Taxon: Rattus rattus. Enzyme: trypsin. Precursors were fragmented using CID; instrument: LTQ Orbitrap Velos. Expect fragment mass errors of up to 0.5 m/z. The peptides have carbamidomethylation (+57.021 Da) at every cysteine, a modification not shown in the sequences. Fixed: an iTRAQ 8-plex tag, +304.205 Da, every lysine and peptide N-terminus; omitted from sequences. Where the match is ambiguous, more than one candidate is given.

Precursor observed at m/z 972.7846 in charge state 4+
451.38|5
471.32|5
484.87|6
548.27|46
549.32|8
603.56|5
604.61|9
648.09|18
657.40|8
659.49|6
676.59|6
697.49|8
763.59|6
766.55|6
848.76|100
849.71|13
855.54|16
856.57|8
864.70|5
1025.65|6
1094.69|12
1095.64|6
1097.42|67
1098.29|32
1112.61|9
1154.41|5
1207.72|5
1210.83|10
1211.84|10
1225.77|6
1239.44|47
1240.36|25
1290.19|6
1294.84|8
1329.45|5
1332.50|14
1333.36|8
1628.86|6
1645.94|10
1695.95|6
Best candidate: SAASYALGSISVGNLPEYLPFVLQEITSQPK
Posterior probability: 0.90
Chemical formula: C164[13C]14H283N41[15N]2O53; Precursor error: -2.3 ppm; Intensity explained: 71%; Bond coverage: 13 of 30; Order not fixed by the main ion series: S1-A6, S11-V12, N14-L15, P16-I26
Explained peaks:
451.38 → y(1)
548.27 → y(2)
676.59 → y(3)
763.59 → y(4)
864.70 → y(5)
1097.42 → y(16)++
1210.83 → y(18)++
1239.44 → y(19)++
1332.50 → y(21)++
855.54 → b(6)
484.87 → b(7)++
1025.65 → b(8)
1112.61 → b(9)
1225.77 → b(10)
1695.95 → b(15)
848.76 → b(15)++
659.49 → y(3)-NH3
603.56 → b(4)-H2O
766.55 → b(5)-H2O
1094.69 → b(9)-H2O
1207.72 → b(10)-H2O
1294.84 → b(11)-H2O
549.32 → y(2) isotope
856.57 → b(6) isotope
1095.64 → b(9)-H2O isotope